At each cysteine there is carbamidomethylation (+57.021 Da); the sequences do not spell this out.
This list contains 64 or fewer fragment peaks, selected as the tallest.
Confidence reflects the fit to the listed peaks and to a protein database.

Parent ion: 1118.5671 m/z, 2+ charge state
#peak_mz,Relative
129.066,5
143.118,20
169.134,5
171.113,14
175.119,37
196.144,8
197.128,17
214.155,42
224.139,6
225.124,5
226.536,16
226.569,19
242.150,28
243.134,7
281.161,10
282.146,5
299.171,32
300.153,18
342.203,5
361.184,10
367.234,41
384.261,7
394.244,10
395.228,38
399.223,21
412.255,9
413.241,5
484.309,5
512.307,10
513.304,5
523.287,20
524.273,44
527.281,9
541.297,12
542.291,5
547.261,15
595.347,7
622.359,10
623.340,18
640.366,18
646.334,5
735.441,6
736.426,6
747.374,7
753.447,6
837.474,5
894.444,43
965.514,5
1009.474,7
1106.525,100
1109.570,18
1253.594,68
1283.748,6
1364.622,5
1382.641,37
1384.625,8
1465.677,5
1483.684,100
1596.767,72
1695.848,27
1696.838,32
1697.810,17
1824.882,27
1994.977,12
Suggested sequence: QIGIEVITEFPDFTVWADR [99%]
PTMs: none
Calculated mass: 2235.1212 Da
Precursor error: -0.7 ppm
Matched intensity: 85%
Bond coverage: 16 of 18
Neutral mass: 2235.120 Da
Order not shown by the fragments: Q1-I2, A17-D18
Labelled peaks:
* 175.119 = y1
* 361.184 = y3
* 547.261 = y4
* 646.334 = y5
* 747.374 = y6
* 894.444 = y7
* 1009.474 = y8
* 1106.525 = y9
* 1253.594 = y10
* 1382.641 = y11
* 1483.684 = y12
* 1596.767 = y13
* 1695.848 = y14
* 1824.882 = y15
* 1994.977 = y17
* 242.150 = b2
* 299.171 = b3
* 412.255 = b4
* 541.297 = b5
* 640.366 = b6
* 753.447 = b7
* 1364.622 = y11-H2O
* 1465.677 = y12-H2O
* 224.139 = b2-H2O
* 225.124 = b2-NH3
* 281.161 = b3-H2O
* 282.146 = b3-NH3
* 394.244 = b4-H2O
* 395.228 = b4-NH3
* 523.287 = b5-H2O
* 524.273 = b5-NH3
* 622.359 = b6-H2O
* 623.340 = b6-NH3
* 735.441 = b7-H2O
* 736.426 = b7-NH3
* 837.474 = b8-NH3
* 214.155 = a2
* 384.261 = a4
* 513.304 = a5
* 1109.570 = prec-H2O^2
* 143.118 = internal IG-CO
* 171.113 = internal IG
* 243.134 = internal IE
* 300.153 = internal GIE
* 342.203 = internal IEV
* 399.223 = internal GIEV
* 413.241 = internal IGIE
* 1696.838 = y14 13C

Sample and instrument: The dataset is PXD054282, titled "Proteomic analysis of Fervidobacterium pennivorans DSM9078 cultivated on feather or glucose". Sample origin: Fervidobacterium pennivorans DSM 9078. Conditions of this sample: strain: DSM 9078; genome: CP003260. Protein digestion was performed with trypsin. MS used: Orbitrap Exploris 480.